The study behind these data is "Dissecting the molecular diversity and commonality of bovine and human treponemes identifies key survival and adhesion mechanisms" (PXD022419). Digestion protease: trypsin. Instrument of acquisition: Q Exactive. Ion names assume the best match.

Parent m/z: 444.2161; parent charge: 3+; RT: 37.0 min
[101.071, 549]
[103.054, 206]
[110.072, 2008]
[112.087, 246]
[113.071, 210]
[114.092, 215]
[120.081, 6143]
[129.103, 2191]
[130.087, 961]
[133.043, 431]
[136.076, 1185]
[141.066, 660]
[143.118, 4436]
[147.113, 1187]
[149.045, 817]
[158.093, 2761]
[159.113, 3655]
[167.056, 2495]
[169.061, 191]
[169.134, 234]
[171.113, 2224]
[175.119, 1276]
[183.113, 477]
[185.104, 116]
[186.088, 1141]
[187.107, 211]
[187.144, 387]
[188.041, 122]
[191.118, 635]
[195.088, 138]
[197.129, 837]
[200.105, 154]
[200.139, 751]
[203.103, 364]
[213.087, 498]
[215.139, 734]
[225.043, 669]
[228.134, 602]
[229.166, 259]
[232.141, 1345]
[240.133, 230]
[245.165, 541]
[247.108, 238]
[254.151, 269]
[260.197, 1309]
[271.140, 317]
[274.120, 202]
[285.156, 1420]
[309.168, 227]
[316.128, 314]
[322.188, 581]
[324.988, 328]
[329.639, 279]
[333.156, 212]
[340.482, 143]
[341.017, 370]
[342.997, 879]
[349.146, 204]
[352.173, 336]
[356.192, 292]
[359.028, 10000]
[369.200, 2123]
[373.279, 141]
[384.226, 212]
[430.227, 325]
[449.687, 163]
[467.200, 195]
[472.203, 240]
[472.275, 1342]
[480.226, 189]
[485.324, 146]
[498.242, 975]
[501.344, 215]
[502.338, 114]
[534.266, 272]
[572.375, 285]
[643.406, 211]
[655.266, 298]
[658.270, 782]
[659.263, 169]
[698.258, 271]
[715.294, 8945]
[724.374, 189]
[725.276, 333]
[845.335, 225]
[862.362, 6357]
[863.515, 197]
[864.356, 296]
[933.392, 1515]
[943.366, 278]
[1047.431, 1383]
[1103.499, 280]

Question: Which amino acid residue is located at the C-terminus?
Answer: That is arginine (R).

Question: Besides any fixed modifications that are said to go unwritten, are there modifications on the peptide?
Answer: Yes. On the peptide: carbamidomethylation on C8.

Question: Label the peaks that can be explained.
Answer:
mz,ion
175.119,y1+ +R
232.141,y2+ +G
369.200,y3+ +H
185.104,y3++
498.242,y4+ +E
658.270,y5+ +C(cam)
329.639,y5++
715.294,y6+ +G
862.362,y7+ +F
933.392,y8+ +A
467.200,y8++
1047.431,y9+ +N
171.113,b2+ +IG
158.093,y1-NH3+
352.173,y3-NH3+
480.226,y4-H2O+
698.258,y6-NH3+
349.146,y6-H2O++
845.335,y7-NH3+
143.118,a2+
186.088,int NA
195.088,int HG
200.139,int IN-CO
228.134,int IN
285.156,int GIN
333.156,int NAF
356.192,int GINA
110.072,H immonium
112.087,R-NH3 immonium
120.081,F immonium
133.043,C(cam) immonium

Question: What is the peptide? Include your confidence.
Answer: IGINAFGC(cam)EHGR
Chance of being right: 0.99
Alternative assignments: none found